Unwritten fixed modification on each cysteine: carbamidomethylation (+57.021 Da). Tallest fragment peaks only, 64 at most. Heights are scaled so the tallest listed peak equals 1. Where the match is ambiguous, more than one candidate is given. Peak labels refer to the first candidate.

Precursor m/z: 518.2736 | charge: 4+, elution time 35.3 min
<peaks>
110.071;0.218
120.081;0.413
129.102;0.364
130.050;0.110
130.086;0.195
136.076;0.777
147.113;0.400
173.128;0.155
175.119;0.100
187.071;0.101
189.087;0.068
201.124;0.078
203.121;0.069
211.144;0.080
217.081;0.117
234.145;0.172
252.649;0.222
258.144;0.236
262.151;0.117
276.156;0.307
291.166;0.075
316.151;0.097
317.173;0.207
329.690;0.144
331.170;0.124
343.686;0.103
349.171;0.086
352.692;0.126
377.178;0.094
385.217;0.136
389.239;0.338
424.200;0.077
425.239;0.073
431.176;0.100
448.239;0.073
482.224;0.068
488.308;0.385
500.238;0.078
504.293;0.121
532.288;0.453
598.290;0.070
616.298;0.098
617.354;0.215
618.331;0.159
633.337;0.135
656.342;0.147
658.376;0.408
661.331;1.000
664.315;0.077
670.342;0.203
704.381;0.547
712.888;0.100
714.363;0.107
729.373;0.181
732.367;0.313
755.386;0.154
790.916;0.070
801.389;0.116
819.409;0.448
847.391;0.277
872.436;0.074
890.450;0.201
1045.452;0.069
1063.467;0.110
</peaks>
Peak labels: y1 (175.119) | y2 (262.151) | y3 (377.178) | y6 (618.331) | y15++ (819.409) | b11++ (670.342) | b13++ (755.386) | b14++ (790.916) | b11-H2O++ (661.331) | internal SIG (258.144) | internal IDS (316.151) | imm Y (136.076)
Possible identities:
* IYRNLYREGSSIGAIDSR (90%)
PTMs: none
Precursor error: -0.1 ppm
Explained intensity: 28%
Backbone bonds with an ion: 8 of 17
Source protein: Citrate synthase, mitochondrial (Cs, Q9CZU6)
Residues: 216-233
Species: Mus musculus
Observed mass: 2069.065 Da

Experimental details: Organisms in this study: Homo sapiens and Mus musculus. Conditions of this sample: strain: C57BL/6; material: cerebellum; genotype: Sacs knockout; extract: whole tissue lysate (8 M urea); method: Orbitrap Exploris 480. Cleavage enzyme: trypsin. Fragmentation mode: HCD.